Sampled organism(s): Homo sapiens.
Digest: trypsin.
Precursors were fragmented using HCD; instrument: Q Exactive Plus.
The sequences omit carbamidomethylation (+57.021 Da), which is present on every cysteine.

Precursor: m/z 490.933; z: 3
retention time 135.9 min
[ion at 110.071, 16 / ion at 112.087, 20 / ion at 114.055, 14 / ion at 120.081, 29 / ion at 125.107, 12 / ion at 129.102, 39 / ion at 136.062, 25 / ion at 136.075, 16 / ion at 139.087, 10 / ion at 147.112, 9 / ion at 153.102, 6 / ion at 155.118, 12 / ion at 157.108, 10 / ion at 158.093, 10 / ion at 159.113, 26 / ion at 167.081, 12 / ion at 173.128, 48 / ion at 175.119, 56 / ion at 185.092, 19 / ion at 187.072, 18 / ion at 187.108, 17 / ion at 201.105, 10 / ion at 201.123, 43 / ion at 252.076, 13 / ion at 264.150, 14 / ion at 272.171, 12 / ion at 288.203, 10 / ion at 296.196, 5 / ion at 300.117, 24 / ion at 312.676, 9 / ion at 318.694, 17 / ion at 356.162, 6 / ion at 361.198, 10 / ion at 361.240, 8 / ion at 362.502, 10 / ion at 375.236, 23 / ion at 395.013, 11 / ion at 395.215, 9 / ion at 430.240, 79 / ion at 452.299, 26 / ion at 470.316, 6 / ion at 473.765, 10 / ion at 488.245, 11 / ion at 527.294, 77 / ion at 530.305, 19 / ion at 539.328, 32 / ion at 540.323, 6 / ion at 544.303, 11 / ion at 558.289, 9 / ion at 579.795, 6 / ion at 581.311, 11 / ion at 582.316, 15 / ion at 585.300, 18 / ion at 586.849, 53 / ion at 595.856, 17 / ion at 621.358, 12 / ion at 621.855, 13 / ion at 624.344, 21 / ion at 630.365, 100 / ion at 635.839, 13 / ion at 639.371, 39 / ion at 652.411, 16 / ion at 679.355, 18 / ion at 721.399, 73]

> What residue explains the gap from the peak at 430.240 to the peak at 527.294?
The peaks are 97.054 apart, matching proline (P) with residue mass 97.053.

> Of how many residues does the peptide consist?
Residue count: 13.

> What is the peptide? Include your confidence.
LSLLRS[Phospho]PPPPSAR (prob. 0.99)

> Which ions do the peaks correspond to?
112.087,Imm-R-NH3
157.108,y1-H2O+
158.093,y1-NH3+
167.081,int PS-H2O
173.128,a2+
175.119,y1+
185.092,int PS
201.123,b2+
264.150,y5++
296.196,b3-H2O+
312.676,y6++
361.198,y7++
375.236,b7-H3PO4++
430.240,y4+
473.765,y9-H3PO4++
527.294,y5+
530.305,y10-H3PO4++
586.849,y11-H3PO4++
624.344,y6+
630.365,y12-H3PO4++
635.839,y11++
652.411,b6-H3PO4+
679.355,y12++
721.399,y7+

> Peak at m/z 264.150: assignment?
The m/z 264.150 peak is y5++, meaning the last 5 residues (PPSAR), charge 2+.

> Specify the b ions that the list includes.
b2.

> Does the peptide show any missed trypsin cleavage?
1 (after R5).

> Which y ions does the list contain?
y1, y4, y5, y6, y7, y11 and y12.